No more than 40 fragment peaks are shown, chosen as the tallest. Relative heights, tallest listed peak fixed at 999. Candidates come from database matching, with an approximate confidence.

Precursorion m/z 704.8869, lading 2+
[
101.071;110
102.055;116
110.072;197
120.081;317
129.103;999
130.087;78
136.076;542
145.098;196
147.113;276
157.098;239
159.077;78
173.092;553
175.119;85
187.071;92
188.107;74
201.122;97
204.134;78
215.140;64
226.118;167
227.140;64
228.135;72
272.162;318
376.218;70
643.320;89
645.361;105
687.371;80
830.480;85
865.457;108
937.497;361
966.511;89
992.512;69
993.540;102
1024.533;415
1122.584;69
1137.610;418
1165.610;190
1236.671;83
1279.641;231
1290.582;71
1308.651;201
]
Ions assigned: 147.113 [y1] | 376.218 [y3] | 937.497 [y8] | 1024.533 [y9] | 1137.610 [y10] | 1236.671 [y11] | 173.092 [b2] | 272.162 [b3] | 129.103 [y1-H2O] | 130.087 [y1-NH3] | 645.361 [y12-H2O++] | 145.098 [a2] | 101.071 [imm. Q]
Best candidate: TAVLSPLESLTQK + a sodium ion in place of a proton (+21.982 Da) (site open) (0.90)
From protein: Zinc ABC transporter substrate-binding protein AdcA (IGS65_001820, A0AAX1K462)
Residues: 275-287
Observed mass: 1407.759 Da

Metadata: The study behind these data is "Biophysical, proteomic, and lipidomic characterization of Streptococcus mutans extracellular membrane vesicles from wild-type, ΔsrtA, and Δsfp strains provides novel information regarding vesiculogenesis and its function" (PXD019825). Derived from Streptococcus mutans serotype C. The sample: material: cytoplasmic membrane; medium: Terleckyj defined medium; genotype: srtA deletion. The peptides result from digestion with trypsin. Acquisition was done on Q Exactive HF.